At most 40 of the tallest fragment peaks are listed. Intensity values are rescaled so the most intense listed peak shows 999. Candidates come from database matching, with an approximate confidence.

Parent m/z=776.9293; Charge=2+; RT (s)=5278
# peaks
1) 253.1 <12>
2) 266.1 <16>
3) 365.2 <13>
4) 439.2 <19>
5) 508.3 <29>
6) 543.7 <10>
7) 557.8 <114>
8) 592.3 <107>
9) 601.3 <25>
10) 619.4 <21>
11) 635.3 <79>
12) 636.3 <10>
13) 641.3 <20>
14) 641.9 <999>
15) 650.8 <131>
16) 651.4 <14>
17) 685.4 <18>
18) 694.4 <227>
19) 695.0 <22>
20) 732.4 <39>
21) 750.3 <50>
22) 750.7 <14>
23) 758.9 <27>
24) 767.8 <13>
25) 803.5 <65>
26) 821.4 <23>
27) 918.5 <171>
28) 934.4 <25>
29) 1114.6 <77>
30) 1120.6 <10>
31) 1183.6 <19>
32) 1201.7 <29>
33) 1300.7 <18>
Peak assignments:
- y2 +SF, 253.1
- y4 +SV, 439.2
- y6 +PV, 635.3
- y7 +D, 750.3
- y8 +A, 821.4
- y9 +I, 934.4
- b3 +[+304.2071]-QSV, 619.4
- b6 +IAD, 918.5
- b8 +PV, 1114.6
- b9 +S, 1201.7
- b10 +V, 1300.7
- b3-H2O, 601.3
- y6 iso1, 636.3
Call: [+304.2071]-QSVIADPVSVSF (prob. 99%)
Modified residues: a TMTpro tag on the N-terminus
Elemental formula: C64[13C]7H114N14[15N]2O22
Monoisotopic mass: 1551.8469 Da
Precursor mass error: -1.8 ppm
Backbone bonds with an ion: 7 of 11
Measured neutral mass: 1551.844 Da
Termini: one end was not made by the enzyme

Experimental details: The sample analysed here came from Streptomyces formicae. Conditions of this sample: material: whole-cell biomass; medium: SFM agar; time: 5 days growth. Protease used: trypsin. The spectra come from Orbitrap Eclipse, and fragmentation was by CID. Low-resolution MS/MS; allow 0.5 m/z on fragment masses.